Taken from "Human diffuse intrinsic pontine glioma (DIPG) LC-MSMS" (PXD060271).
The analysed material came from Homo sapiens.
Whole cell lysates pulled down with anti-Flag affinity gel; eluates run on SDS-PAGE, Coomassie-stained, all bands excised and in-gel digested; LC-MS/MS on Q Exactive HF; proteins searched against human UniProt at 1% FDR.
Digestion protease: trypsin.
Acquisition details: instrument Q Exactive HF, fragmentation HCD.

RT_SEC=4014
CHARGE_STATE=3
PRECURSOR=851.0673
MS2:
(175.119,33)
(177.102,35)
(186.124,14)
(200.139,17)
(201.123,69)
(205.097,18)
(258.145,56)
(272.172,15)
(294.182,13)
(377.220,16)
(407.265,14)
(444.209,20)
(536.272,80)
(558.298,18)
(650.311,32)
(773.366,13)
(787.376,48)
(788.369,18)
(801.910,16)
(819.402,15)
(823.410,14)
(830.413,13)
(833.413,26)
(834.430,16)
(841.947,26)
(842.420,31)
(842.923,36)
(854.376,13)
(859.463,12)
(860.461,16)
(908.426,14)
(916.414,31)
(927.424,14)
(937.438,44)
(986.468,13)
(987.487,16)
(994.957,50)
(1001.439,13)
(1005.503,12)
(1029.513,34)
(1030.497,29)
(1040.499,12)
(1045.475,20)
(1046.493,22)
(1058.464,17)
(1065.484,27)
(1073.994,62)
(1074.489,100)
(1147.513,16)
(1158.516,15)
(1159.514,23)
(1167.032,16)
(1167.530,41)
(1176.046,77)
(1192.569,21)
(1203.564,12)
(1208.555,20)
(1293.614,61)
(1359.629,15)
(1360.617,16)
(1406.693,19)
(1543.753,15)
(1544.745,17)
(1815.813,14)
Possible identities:
1. TVGFGTN(deam)NSEHITYLEHNPYEK - 95%
2. TVGFGTNN(deam)SEHITYLEHNPYEK - 5%
The peaks do not settle the modification site.
Molecular formula: C113H163N29O39; Monoisotopic mass: 2550.1663 Da; Error: +5.4 ppm; Matched intensity: 59%; Bond coverage: 15 of 21; Measured neutral mass: 2550.180 Da; Residues whose order the peaks leave open: T1-V2, N8-E10, P19-K22
Annotation under the best match: 1074.489 (y18^2 13C), 536.272 (y4), 1176.046 (y20^2), 201.123 (b2), 1073.994 (y18^2), 1293.614 (y10), 258.145 (b3), 994.957 (y16^2), 787.376 (y6), 937.438 (y15^2), 1167.530 (y20-NH3^2), 177.102 (internal GF-CO), 1029.513 (y8), 650.311 (y5), 916.414 (y7), 1065.484 (y18-NH3^2), 1192.569 (y9), 1045.475 (y17^2), 1406.693 (y11), 205.097 (internal GF), 1544.745 (y12 13C), 1147.513 (y19^2), 1167.032 (y20-H2O^2), 1359.629 (b13), 1543.753 (y12)